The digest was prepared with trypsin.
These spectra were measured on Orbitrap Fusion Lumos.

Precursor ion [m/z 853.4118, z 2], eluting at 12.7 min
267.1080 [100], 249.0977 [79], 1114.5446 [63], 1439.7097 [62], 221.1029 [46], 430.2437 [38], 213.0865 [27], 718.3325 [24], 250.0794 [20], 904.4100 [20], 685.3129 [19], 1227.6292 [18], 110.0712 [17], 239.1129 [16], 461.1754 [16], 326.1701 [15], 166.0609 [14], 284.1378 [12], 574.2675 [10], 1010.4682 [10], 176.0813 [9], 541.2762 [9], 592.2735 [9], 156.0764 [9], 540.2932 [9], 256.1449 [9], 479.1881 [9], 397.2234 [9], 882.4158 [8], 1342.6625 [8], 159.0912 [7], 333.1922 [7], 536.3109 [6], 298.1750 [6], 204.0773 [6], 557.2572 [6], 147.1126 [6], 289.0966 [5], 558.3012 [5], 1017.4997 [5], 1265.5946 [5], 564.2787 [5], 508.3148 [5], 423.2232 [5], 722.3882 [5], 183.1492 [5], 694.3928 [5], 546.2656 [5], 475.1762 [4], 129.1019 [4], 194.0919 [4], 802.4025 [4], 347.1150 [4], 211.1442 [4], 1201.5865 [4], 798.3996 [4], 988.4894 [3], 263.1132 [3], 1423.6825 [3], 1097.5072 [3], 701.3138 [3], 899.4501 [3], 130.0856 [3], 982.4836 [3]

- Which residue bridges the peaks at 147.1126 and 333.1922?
  The two peaks differ by 186.0796; this matches tryptophan (W), residue mass 186.0793.

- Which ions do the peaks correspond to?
  147.1126 (y1) | 333.1922 (y2) | 430.2437 (y3) | 558.3012 (y4) | 718.3325 (y5) | 904.4100 (y6) | 1017.4997 (y7) | 1114.5446 (y8) | 1227.6292 (y9) | 1342.6625 (y10) | 1439.7097 (y11) | 267.1080 (b2) | 479.1881 (b4) | 592.2735 (b5) | 802.4025 (b7) | 988.4894 (b8) | 129.1019 (y1-18) | 130.0856 (y1-17) | 540.2932 (y4-18) | 541.2762 (y4-17) | 701.3138 (y5-17) | 249.0977 (b2-18) | 461.1754 (b4-18) | 574.2675 (b5-18) | 239.1129 (a2) | 564.2787 (a5) | 183.1492 (internal-LP-28) | 211.1442 (internal-LP) | 213.0865 (internal-PD) | 256.1449 (internal-PW-28) | 284.1378 (internal-PW) | 289.0966 (internal-C[Carbamidomethyl]Q) | 326.1701 (internal-PDL) | 347.1150 (internal-WC[Carbamidomethyl]) | 397.2234 (internal-PLW) | 423.2232 (internal-PDLP) | 475.1762 (internal-WC[Carbamidomethyl]Q) | 685.3129 (internal-PLWC[Carbamidomethyl]Q) | 722.3882 (internal-PDLPLW) | 110.0712 (H immonium) | 159.0912 (W immonium)

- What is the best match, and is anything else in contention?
  EHPDLPLWC[Carbamidomethyl]QPWK
Confidence in the match: secure, 99%

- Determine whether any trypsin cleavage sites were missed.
  There are none.

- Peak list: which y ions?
  y1, y2, y3, y4, y5, y6, y7, y8, y9, y10 and y11.